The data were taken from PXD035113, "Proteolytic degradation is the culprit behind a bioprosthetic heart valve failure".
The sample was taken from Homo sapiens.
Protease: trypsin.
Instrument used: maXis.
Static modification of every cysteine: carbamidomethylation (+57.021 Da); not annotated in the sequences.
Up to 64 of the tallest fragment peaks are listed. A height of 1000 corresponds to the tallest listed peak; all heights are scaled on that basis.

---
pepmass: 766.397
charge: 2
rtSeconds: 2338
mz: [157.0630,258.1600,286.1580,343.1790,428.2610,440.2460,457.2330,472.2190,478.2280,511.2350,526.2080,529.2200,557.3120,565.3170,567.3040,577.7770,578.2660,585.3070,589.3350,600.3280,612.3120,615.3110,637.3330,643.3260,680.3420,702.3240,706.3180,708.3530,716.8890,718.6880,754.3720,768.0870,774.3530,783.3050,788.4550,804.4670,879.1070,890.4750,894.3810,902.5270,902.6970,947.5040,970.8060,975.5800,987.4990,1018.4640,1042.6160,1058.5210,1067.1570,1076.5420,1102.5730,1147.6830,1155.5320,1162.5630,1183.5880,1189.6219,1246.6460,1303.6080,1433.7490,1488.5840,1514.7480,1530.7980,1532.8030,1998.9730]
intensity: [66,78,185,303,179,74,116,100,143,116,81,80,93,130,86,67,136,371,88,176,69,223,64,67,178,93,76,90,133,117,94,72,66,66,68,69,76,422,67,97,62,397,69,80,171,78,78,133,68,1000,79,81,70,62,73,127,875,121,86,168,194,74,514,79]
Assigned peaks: 1076.5420 -> y_10 | 1246.6460 -> y_12 | 890.4750 -> y_8 | 947.5040 -> y_9 | 585.3070 -> b_5 | 343.1790 -> b_3 | 615.3110 -> y_12-NH3 2+ | 286.1580 -> b_2 | 680.3420 -> y_6 | 1058.5210 -> y_10-H2O | 565.3170 -> y_5 | 1189.6219 -> y_11 | 557.3120 -> a_5 | 708.3530 -> y_13-NH3 2+ | 567.3040 -> b_5-H2O | 258.1600 -> a_2
Assignment: VWGIEGPIDAAFTR (prob. 0.99)
Formula: C71H106N18O20; Share of listed intensity explained: 49%; Bond coverage: 7 of 13; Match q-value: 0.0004; Taxon: Homo sapiens; Cleavage: one end was not made by the enzyme; Order not fixed by the main ion series: V1-W2, P7-I8, A10-R14